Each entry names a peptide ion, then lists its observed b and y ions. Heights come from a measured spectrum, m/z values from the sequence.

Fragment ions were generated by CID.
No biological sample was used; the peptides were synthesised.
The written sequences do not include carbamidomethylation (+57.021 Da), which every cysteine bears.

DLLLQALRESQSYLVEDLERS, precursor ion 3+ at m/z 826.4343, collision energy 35
342.202[14%] (b3+)
391.194[14%] (y3+)
455.286[14%] (b4+)
504.278[7%] (y4+)
526.809[14%] (b9++)
562.285[7%] (y9++)
570.325[21%] (b10++)
583.345[14%] (b5+)
605.801[7%] (y10++)
619.305[21%] (y5+)
634.354[36%] (b11++)
654.382[29%] (b6+)
669.830[29%] (y11++)
677.870[36%] (b12++)
713.346[43%] (y12++)
748.347[57%] (y6+)
759.402[100%] (b13++)
767.466[50%] (b7+)
777.868[36%] (y13++)
815.944[43%] (b14++)
847.416[43%] (y7+)
855.918[36%] (y14++)
865.478[100%] (b15++)
912.460[14%] (y15++)
923.567[21%] (b8+)
929.999[71%] (b16++)
947.979[21%] (y16++)
960.500[43%] (y8+)
987.513[50%] (b17++)
1012.008[14%] (y17++)
1044.055[50%] (b18++)
1052.610[21%] (b9+)
1068.550[14%] (y18++)
1108.576[71%] (b19++)
1123.563[14%] (y9+)
1125.092[14%] (y19++)
1139.642[21%] (b10+)
1181.634[7%] (y20++)
1186.626[29%] (b20++)
1210.595[14%] (y10+)
1267.700[7%] (b11+)

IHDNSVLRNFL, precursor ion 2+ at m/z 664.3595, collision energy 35
251.150[30%] (b2+)
279.170[2%] (y2+)
333.664[2%] (b6++)
366.177[12%] (b3+)
390.206[1%] (b7++)
393.213[2%] (y3+)
468.257[7%] (b8++)
480.220[5%] (b4+)
481.775[1%] (y8++)
525.278[31%] (b9++)
549.314[32%] (y4+)
567.252[12%] (b5+)
598.812[90%] (b10++)
607.817[100%] (y10++)
761.467[13%] (y6+)
779.405[14%] (b7+)
848.499[10%] (y7+)
935.506[10%] (b8+)
962.542[21%] (y8+)
1049.549[3%] (b9+)
1077.569[68%] (y9+)
1196.617[1%] (b10+)

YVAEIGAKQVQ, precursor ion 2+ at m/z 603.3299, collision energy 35
246.145[7%] (y2+)
263.139[15%] (b2+)
287.171[1%] (y5++)
315.682[1%] (y6++)
334.176[6%] (b3+)
372.224[3%] (y7++)
374.203[4%] (y3+)
416.732[3%] (b8++)
436.745[1%] (y8++)
463.219[23%] (b4+)
472.264[14%] (y9++)
480.761[8%] (b9++)
502.298[20%] (y4+)
521.798[10%] (y10++)
530.295[17%] (b10++)
573.336[21%] (y5+)
576.303[58%] (b5+)
630.357[100%] (y6+)
633.324[8%] (b6+)
704.361[11%] (b7+)
743.441[36%] (y7+)
832.456[15%] (b8+)
872.484[12%] (y8+)
943.521[43%] (y9+)
960.515[23%] (b9+)
1042.589[3%] (y10+)
1059.583[81%] (b10+)

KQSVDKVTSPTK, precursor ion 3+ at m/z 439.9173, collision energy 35
147.113[4%] (y1+)
172.600[1%] (b3++)
222.134[1%] (b4++)
257.161[4%] (b2+)
316.684[16%] (y6++)
344.193[4%] (b3+)
345.213[9%] (y3+)
380.732[20%] (y7++)
393.229[24%] (b7++)
432.245[15%] (y4+)
487.269[3%] (b9++)
531.295[32%] (y10++)
533.293[70%] (y5+)
535.796[5%] (b10++)
558.288[18%] (b5+)
586.320[73%] (b11++)
595.325[100%] (y11++)
632.361[28%] (y6+)
686.383[22%] (b6+)
760.456[1%] (y7+)

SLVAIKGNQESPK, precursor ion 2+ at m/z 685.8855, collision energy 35
201.123[4%] (b2+)
244.166[8%] (y2+)
300.192[18%] (b3+)
331.198[10%] (y3+)
371.229[27%] (b4+)
444.233[8%] (y8++)
456.269[6%] (b9++)
460.240[2%] (y4+)
484.313[16%] (b5+)
500.775[6%] (y9++)
536.293[18%] (y10++)
585.828[39%] (y11++)
588.299[3%] (y5+)
612.408[3%] (b6+)
642.370[4%] (y12++)
669.429[4%] (b7+)
702.342[7%] (y6+)
759.363[100%] (y7+)
783.472[2%] (b8+)
887.458[74%] (y8+)
911.531[3%] (b9+)
1000.542[23%] (y9+)
1040.573[7%] (b10+)
1071.579[21%] (y10+)
1127.605[11%] (b11+)
1170.648[5%] (y11+)

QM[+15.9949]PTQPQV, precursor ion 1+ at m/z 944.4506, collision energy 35
343.198[45%] (y3+)
471.256[5%] (y4+)
474.202[5%] (b4+)
602.260[84%] (b5+)
669.357[100%] (y6+)
699.313[2%] (b6+)
816.392[2%] (y7+)
827.372[12%] (b7+)

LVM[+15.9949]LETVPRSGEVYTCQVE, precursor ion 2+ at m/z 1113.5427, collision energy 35
360.195[3%] (b3+)
375.187[1%] (y3+)
473.279[3%] (b4+)
535.218[4%] (y4+)
571.816[4%] (b10++)
602.322[5%] (b5+)
636.266[8%] (y5+)
703.370[7%] (b6+)
799.329[16%] (y6+)
802.438[11%] (b7+)
846.437[1%] (b15++)
898.398[5%] (y7+)
899.491[3%] (b8+)
926.453[3%] (b16++)
933.949[5%] (y16++)
990.482[20%] (b17++)
1007.466[8%] (y17++)
1027.440[2%] (y8+)
1040.016[55%] (b18++)
1055.592[7%] (b9+)
1057.001[4%] (y18++)
1084.462[3%] (y9+)
1142.624[6%] (b10+)
1171.494[3%] (y10+)
1199.645[3%] (b11+)
1327.595[3%] (y11+)
1328.688[13%] (b12+)
1424.647[100%] (y12+)
1427.756[42%] (b13+)
1523.716[9%] (y13+)
1590.820[19%] (b14+)
1624.764[7%] (y14+)
1691.867[8%] (b15+)
1753.806[2%] (y15+)
1851.898[3%] (b16+)
1866.890[1%] (y16+)